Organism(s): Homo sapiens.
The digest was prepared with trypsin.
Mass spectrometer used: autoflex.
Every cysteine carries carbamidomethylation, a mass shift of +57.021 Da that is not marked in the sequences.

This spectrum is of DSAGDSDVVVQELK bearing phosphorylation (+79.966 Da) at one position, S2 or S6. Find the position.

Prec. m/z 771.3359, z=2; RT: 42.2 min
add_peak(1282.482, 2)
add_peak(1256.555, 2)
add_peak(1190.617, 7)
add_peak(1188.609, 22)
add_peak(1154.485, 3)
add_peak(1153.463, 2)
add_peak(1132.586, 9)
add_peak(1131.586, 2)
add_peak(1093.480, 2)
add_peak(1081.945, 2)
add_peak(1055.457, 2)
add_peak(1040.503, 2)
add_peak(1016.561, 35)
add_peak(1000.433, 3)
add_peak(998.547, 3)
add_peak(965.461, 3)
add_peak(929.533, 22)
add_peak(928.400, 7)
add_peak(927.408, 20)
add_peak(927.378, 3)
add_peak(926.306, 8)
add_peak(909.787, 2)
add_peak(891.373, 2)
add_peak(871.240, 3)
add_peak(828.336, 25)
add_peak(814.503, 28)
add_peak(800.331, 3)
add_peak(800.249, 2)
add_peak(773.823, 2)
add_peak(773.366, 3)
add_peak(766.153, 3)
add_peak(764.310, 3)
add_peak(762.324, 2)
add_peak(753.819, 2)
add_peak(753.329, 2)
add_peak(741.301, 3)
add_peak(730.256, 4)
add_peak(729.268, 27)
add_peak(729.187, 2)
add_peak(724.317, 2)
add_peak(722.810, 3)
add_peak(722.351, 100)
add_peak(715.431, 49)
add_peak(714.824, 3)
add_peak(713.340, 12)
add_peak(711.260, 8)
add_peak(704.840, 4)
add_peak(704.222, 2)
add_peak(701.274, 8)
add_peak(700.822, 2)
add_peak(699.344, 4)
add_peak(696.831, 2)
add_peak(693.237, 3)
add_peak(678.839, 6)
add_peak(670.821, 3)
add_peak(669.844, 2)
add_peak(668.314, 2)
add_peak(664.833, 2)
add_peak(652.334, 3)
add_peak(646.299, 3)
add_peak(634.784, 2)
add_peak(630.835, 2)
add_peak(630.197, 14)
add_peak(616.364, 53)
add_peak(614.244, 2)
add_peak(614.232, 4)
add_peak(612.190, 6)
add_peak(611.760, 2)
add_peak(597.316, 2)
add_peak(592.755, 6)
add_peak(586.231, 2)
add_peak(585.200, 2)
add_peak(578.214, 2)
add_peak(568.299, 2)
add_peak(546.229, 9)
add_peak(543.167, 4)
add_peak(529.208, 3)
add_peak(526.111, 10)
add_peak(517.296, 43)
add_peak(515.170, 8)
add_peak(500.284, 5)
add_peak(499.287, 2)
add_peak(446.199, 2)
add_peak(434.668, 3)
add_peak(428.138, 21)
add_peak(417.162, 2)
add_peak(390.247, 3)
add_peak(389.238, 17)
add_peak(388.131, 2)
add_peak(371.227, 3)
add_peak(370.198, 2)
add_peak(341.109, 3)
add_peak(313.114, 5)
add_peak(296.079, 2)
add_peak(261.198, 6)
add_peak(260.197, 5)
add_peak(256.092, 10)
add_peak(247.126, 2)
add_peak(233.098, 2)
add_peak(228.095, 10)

With the modification on S2 there is a fit to b5 at 526.111, y9 at 1016.561 and y11 at 1188.609; with it on S6 there is not. The site turns out to be S2: DS(+79.97)AGDSDVVVQELK.

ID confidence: very strong
Explained peaks:
256.092 → b3-H3PO4
260.197 → y2
313.114 → b4-H3PO4
371.227 → y3-H2O
389.238 → y3
417.162 → internal DSDV
428.138 → b5-H3PO4
499.287 → y4-H2O
515.170 → b6-H3PO4
517.296 → y4
526.111 → b5
616.364 → y5
630.197 → b7-H3PO4
664.833 → y13-H3PO4++
715.431 → y6
722.351 → prec-H3PO4++
729.268 → b8-H3PO4
762.324 → prec-H2O++
814.503 → y7
828.336 → b9-H3PO4
926.306 → b9
927.408 → b10-H3PO4
929.533 → y8
998.547 → y9-H2O
1016.561 → y9
1055.457 → b11-H3PO4
1131.586 → y10
1188.609 → y11
1282.482 → b12